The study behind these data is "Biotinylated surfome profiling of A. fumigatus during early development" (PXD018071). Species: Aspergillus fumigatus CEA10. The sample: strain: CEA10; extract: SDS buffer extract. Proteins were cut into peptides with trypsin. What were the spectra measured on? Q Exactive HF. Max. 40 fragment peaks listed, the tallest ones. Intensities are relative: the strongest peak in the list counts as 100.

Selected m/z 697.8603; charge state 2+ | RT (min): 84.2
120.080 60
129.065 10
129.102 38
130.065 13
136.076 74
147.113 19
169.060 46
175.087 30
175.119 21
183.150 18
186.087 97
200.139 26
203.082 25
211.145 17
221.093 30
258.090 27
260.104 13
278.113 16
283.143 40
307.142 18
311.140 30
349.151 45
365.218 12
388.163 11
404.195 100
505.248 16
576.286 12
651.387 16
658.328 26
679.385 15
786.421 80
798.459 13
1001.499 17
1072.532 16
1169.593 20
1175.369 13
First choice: GQYFIPIATPC(cam)K
Certainty: 0.99
Modifications: carbamidomethylation on C11
Elemental formula: C65H99N15O17S
Monoisotopic mass: 1393.7064 Da
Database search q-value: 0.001
Species: Aspergillus fumigatus
Residues the ladder does not order: G1-Q2, F4-I5, P6-I7
Ion assignments:
y3: 404.195
b2: 186.087
y7: 786.421
imm(Y): 136.076
imm(F): 120.080
b2-NH3: 169.060
b3: 349.151
int(YF-CO): 283.143
y1-H2O: 129.102
int(YF): 311.140
int(PC(cam)): 258.090
y1: 147.113
int(IP-CO): 183.150
y2: 307.142
int(IP): 211.145
y4: 505.248
y5: 576.286